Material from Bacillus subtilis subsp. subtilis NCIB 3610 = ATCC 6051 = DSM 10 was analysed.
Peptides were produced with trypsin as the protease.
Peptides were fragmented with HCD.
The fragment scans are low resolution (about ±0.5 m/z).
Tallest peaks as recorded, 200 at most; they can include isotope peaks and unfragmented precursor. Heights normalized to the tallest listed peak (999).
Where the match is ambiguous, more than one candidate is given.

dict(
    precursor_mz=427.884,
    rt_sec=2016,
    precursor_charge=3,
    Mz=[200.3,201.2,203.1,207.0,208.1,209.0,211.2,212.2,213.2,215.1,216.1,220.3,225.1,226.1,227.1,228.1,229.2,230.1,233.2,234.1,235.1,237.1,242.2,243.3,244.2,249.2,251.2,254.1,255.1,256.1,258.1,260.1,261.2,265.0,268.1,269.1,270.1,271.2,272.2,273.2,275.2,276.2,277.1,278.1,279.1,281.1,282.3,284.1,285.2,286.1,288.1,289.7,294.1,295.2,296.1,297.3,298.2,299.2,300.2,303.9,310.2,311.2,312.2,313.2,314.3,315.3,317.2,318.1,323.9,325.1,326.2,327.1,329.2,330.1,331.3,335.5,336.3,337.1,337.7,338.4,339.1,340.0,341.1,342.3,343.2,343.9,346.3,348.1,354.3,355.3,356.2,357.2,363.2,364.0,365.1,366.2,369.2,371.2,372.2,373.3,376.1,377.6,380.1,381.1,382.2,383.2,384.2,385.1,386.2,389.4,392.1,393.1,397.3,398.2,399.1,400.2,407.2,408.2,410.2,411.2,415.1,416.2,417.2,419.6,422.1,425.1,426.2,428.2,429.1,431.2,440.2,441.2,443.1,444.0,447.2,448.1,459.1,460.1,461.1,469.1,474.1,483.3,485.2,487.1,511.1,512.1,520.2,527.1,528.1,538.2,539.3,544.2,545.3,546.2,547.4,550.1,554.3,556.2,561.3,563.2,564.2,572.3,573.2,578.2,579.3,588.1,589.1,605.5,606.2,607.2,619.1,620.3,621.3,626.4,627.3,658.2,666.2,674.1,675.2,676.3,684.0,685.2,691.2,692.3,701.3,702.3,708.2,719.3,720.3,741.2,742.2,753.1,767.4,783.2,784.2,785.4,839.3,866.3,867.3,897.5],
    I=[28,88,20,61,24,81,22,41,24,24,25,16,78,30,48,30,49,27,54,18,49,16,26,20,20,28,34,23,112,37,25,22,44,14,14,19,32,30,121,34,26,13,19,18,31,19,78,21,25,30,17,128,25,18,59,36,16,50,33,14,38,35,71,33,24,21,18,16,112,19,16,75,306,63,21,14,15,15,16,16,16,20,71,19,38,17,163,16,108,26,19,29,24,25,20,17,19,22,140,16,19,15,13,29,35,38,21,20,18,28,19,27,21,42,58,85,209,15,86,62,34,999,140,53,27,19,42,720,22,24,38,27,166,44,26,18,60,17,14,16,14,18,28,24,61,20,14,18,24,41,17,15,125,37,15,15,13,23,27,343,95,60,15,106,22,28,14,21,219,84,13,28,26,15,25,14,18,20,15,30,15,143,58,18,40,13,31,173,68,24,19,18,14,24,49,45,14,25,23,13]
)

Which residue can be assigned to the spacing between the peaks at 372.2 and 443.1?
The spacing of 70.9 matches alanine (A), whose residue mass is 71.0.

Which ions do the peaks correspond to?
  272.2 y2 +PR
  329.2 y3 +G
  416.2 y4 +S
  563.2 y5 +F
  235.1 b2 +FS
  372.2 b3 +H
  443.1 b4 +A
  606.2 b5 +Y
  719.3 b6 +L
  255.1 y2-NH3
  545.3 b10-H2O++ or y5-H2O
  373.3 b3 M+1
  417.2 y4 M+1
  444.0 b4 M+1
  564.2 y5 M+1
  607.2 b5 M+1
  720.3 b6 M+1

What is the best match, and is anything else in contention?
FSHAYLFSGPR, near certain

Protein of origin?
DNA polymerase III subunit tau (dnaX, P09122), residues 37 to 47.